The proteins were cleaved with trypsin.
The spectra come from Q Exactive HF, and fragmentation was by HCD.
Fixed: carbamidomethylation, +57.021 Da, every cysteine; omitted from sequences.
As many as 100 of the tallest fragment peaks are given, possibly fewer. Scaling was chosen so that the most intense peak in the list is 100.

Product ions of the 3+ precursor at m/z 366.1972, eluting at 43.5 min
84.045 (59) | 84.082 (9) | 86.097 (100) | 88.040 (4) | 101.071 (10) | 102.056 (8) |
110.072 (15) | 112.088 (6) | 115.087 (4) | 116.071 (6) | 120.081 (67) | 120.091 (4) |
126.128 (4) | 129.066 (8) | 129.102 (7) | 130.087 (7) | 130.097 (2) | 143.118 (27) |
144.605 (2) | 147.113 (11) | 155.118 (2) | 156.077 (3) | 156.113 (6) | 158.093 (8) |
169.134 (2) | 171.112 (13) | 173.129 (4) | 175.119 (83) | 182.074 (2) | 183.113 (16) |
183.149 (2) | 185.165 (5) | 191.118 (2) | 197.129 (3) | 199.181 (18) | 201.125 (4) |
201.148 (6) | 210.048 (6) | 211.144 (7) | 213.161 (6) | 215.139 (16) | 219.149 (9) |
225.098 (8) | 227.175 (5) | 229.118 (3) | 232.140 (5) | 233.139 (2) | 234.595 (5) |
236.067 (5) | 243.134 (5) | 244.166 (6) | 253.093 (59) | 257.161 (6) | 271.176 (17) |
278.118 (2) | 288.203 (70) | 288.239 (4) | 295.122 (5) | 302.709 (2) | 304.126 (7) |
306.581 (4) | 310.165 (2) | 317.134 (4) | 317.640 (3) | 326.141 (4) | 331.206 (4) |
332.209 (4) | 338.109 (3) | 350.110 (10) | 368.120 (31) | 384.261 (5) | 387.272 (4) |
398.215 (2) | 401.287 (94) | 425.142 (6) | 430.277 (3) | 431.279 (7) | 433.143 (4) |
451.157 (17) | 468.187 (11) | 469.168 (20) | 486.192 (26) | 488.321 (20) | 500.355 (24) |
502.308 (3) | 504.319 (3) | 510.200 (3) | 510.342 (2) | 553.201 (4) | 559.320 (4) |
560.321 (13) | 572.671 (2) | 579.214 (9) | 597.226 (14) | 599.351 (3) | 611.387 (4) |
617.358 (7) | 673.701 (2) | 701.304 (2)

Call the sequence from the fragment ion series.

The precursor appears at m/z 366.1972 with charge 3+; its neutral mass is 1095.570 Da.

Here is the y series, read from the C-terminus and starting from water plus a proton (19.018):
y1 175.119: +156.101 = R
y2 288.203: +113.084 = L/I
y3 401.287: +113.084 = L/I
y4 500.355: +99.068 = V
From the last y ion to the whole peptide (MH+): 596.22 = a gap, not read here

b-ion ladder, read starting at the N-terminus, from a single proton (1.007):
b2 253.093: +252.086 = a gap consistent with D + H
b3 368.120: +115.027 = D
b4 469.168: +101.048 = T
b5 597.226: +128.058 = Q

So far the sequence reads <gap 252.086>DTQVLLR, with masses in place of the unread parts. Mass does not tell L from I, so L stands for either.

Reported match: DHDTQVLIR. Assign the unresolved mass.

252.086 Da is DH, whose residues add up to 252.086.
Peptide mass: 1095.567 Da (calculated).

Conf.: firm
Peak annotations:
86.097 imm L/I
401.287 y3
175.119 y1
288.203 y2
84.045 imm Q-NH3
253.093 b2
368.120 b3
500.355 y4
469.168 b4
199.181 int. LI-CO
451.157 b4-H2O
271.176 y2-NH3
110.072 imm H
597.226 b5
101.071 imm Q
350.110 b3-H2O
579.214 b5-H2O
225.098 a2
158.093 y1-NH3
201.148 y3++
112.088 imm R-NH3
213.161 int. VL
185.165 int. VL-CO
227.175 int. LI
384.261 y3-NH3
88.040 a1
611.387 y5-NH3
144.605 y2++